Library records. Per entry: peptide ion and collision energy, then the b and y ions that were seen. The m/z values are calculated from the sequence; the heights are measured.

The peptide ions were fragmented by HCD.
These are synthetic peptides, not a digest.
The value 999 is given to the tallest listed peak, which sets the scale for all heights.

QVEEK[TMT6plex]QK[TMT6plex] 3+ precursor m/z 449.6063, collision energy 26
228.134 90 b2
376.276 390 y1
431.300 390 y3^2
495.821 420 y4^2
504.334 350 y2
560.342 999 y5^2
609.877 100 y6^2

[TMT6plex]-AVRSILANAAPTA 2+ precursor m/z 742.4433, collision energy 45
191.103 519 y2
288.155 460 y3
301.207 240 b1
359.193 10 y4
400.276 180 b2
435.292 160 b6^2
470.811 270 b7^2
527.832 999 b8^2
556.377 90 b3
563.351 160 b9^2
598.869 30 b10^2
643.409 40 b4
756.493 50 b5
869.577 60 b6
940.614 110 b7
1054.657 210 b8
1125.694 70 b9
1196.731 20 b10

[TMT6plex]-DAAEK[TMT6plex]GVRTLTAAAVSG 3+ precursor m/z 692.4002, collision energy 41
163.071 916 y2
262.140 47 y3
345.197 423 b1
416.234 117 b2
487.271 176 b3
515.800 94 b6^2
565.335 153 b7^2
616.314 106 b4
643.385 94 b8^2
693.909 47 b9^2
730.443 24 y13^2
750.451 94 b10^2
794.965 82 y14^2
800.975 317 b11^2
836.493 787 b12^2
872.012 999 b13^2
907.530 388 b14^2
973.572 35 b5

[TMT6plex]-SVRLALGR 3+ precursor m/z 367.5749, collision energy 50
175.119 709 y1
232.140 270 y2
286.690 290 b3^2
317.202 999 b1
345.224 180 y3
416.262 460 y4
529.346 170 y5
572.372 40 b3
685.456 10 b4

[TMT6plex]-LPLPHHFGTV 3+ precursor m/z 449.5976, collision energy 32
110.071 300 imm(H)
118.086 180 y1
219.134 100 y2
343.254 999 b1
394.255 100 b5^2
397.701 40 y7^2
440.307 70 b2
462.784 320 b6^2
536.319 110 b7^2
553.391 390 b3
560.283 70 y5
564.829 270 b8^2
615.353 50 b9^2
650.444 20 b4
697.342 40 y6
787.503 310 b5
794.394 80 y7

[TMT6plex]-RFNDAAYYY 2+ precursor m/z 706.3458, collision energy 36
182.081 170 y1
345.145 260 y2
381.708 999 b4^2
386.271 70 b1
417.227 509 b5^2
452.746 909 b6^2
533.340 10 b2
534.277 470 b7^2
615.809 80 b8^2
647.383 50 b3
762.410 649 b4
833.447 360 b5
904.484 919 b6
1067.547 430 b7
1230.610 30 b8

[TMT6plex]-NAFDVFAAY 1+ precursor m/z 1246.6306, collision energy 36
344.213 180 b1
415.250 170 b2
562.319 90 b3
677.346 999 b4
776.414 210 b5
923.482 140 b6
994.520 50 b7
1065.557 10 b8

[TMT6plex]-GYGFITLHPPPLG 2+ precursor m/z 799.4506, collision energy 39
189.123 30 y2
286.176 310 y3
287.192 40 b1
383.229 999 y4
450.255 40 b2
480.282 519 y5
507.276 60 b3
559.813 40 b8^2
608.340 30 b9^2
654.345 230 b4
767.429 210 b5
868.477 410 b6
981.561 240 b7
1091.625 30 y10
1118.620 70 b8

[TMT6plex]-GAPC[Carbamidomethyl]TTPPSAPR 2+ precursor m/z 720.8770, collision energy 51
175.119 360 y1
272.172 290 y2
287.192 999 b1
343.209 90 y3
358.229 919 b2
430.241 30 y4
455.282 60 b3
527.294 120 y5
615.312 220 b4
624.346 320 y6
716.360 130 b5
725.394 30 y7
817.408 60 b6
826.442 30 y8
986.472 20 y9
1083.525 20 y10

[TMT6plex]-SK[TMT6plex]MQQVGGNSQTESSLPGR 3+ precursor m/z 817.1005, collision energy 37
175.119 176 y1
232.140 29 y2
317.202 59 b1
329.193 485 y3
337.734 73 b2^2
403.254 103 b3^2
442.277 103 y4
467.283 426 b4^2
529.309 103 y5
531.312 999 b5^2
580.847 367 b6^2
609.357 191 b7^2
616.341 323 y6
637.868 162 b8^2
674.460 59 b2
694.890 264 b9^2
738.406 162 b10^2
745.384 147 y7
802.435 191 b11^2
846.432 250 y8
852.959 73 b12^2
917.480 103 b13^2
933.559 103 b4
960.996 44 b14^2
974.490 88 y9
1004.512 59 b15^2
1061.522 191 y10
1067.050 29 y18^2
1138.091 118 b18^2
1160.686 59 b6
1175.565 59 y11
1217.708 29 b7
1232.587 103 y12
1274.729 29 b8
1289.608 382 y13
1388.676 147 y14
1475.804 15 b10
1516.735 44 y15
1644.794 15 y16

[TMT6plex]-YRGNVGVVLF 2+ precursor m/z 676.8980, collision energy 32
166.086 50 y1
279.170 130 y2
410.237 10 b5^2
438.748 100 b6^2
488.282 470 b7^2
537.817 999 b8^2
549.335 10 b2
594.359 549 b9^2
819.467 20 b5
876.489 70 b6
975.557 300 b7
1074.626 310 b8
1187.710 40 b9